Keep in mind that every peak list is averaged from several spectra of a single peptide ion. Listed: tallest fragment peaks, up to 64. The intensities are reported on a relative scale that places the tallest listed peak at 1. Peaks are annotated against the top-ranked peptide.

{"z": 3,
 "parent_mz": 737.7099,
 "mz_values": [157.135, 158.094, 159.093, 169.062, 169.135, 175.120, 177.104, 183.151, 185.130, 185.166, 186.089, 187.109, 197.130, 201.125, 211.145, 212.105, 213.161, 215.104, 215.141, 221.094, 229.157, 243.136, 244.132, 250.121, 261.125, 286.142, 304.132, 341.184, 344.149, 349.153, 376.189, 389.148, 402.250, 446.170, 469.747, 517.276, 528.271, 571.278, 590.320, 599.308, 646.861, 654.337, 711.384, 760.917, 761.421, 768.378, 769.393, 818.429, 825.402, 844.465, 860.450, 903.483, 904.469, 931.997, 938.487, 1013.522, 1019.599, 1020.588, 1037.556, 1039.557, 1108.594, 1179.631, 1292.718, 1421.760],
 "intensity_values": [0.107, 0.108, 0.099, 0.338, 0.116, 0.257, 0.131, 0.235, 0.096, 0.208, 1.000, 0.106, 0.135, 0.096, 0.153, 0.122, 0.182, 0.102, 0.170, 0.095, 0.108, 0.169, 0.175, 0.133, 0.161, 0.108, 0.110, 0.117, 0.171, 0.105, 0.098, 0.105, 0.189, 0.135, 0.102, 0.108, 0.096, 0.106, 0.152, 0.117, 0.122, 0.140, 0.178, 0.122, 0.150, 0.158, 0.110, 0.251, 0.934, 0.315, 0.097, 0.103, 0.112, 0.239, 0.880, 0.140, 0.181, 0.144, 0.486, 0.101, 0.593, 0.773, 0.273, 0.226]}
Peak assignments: 175.120 -> y1 +R, 402.250 -> y3 +NL, 517.276 -> y4 +D, 654.337 -> y5 +H, 768.378 -> y6 +N, 825.402 -> y7 +G, 938.487 -> y8 +I, 469.747 -> y8^2+, 1037.556 -> y9 +V, 1108.594 -> y10 +A, 1179.631 -> y11 +A, 590.320 -> y11^2+, 1292.718 -> y12 +I, 646.861 -> y12^2+, 1421.760 -> y13 +E, 711.384 -> y13^2+, 760.917 -> y14^2+ +V, 818.429 -> y15^2+ +D, 903.483 -> y17^2+ +GL, 931.997 -> y18^2+ +G, 1013.522 -> y19^2+ +Y, 186.089 -> b2 +AN, 349.153 -> b3 +Y, 169.062 -> b2-17, 389.148 -> b4-17, 446.170 -> b5-17, 158.094 -> a2, 157.135 -> int(IA-28), 185.130 -> int(IA), 185.166 -> int(VI-28), 187.109 -> int(DV-28), 213.161 -> int(VI), 215.104 -> int(DV), 215.141 -> int(EI-28), 221.094 -> int(YG), 243.136 -> int(EI), 286.142 -> int(GLD), 344.149 -> int(DVE), 761.421 -> y14^2+ M+1, 769.393 -> y6 M+1
Proposed sequence: ANYGGLDVEIAAVIGNHDNLR
Match confidence: secure, 99%
Mods: none
Calculated mass: 2210.1080 Da

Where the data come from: Taxonomy: Escherichia coli. The fragmentation method was HCD.